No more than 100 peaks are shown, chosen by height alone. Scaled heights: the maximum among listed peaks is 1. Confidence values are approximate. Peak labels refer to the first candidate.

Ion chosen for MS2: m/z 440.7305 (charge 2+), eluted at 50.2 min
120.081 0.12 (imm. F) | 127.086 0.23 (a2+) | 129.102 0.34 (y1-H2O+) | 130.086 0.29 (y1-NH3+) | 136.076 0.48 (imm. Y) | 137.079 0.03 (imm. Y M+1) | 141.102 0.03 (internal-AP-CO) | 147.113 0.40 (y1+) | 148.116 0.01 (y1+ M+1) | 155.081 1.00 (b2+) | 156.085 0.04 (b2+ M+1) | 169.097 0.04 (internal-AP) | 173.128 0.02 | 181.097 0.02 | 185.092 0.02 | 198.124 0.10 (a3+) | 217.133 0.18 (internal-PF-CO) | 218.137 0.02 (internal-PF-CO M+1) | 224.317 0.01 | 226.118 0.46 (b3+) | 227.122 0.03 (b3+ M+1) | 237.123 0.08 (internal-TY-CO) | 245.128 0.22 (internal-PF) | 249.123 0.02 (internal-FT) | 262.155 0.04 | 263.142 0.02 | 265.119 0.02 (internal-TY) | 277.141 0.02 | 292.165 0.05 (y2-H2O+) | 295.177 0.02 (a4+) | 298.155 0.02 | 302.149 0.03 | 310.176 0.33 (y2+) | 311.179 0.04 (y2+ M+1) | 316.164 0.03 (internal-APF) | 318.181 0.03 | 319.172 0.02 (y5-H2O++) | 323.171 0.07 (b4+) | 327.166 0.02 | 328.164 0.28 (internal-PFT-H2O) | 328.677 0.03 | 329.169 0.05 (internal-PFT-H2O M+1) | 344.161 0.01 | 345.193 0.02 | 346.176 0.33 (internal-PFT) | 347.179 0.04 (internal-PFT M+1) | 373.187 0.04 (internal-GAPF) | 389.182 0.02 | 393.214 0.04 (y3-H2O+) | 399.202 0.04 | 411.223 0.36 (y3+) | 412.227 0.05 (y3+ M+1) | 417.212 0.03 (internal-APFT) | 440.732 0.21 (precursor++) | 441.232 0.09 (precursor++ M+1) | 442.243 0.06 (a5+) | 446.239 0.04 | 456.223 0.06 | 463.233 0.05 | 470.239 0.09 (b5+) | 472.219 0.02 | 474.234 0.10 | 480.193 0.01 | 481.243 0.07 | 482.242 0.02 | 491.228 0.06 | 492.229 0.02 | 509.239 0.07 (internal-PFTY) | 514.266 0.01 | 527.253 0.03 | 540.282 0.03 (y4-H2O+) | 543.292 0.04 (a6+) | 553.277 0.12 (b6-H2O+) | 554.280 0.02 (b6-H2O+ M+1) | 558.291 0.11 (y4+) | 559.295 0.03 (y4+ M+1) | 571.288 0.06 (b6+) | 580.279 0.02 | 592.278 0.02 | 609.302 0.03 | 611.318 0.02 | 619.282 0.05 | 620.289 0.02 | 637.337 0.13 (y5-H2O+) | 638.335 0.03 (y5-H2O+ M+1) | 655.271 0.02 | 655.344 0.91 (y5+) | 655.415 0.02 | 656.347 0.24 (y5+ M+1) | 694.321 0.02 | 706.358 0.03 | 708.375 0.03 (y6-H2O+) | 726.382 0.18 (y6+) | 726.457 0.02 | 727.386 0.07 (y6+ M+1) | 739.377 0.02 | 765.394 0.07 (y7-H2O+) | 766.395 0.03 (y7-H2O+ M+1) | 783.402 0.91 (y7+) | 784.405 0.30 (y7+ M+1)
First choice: PGAPFTYK
How sure: 0.99
Theoretical neutral mass: 879.4491 Da | Explained intensity: 90% | Bond coverage: 7 of 7 | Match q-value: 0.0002 | Stretches of unproven order: none

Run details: The specimen is from Marchantia polymorpha. Cleavage enzyme: trypsin. Spectra were recorded on Orbitrap Exploris 480 using HCD fragmentation.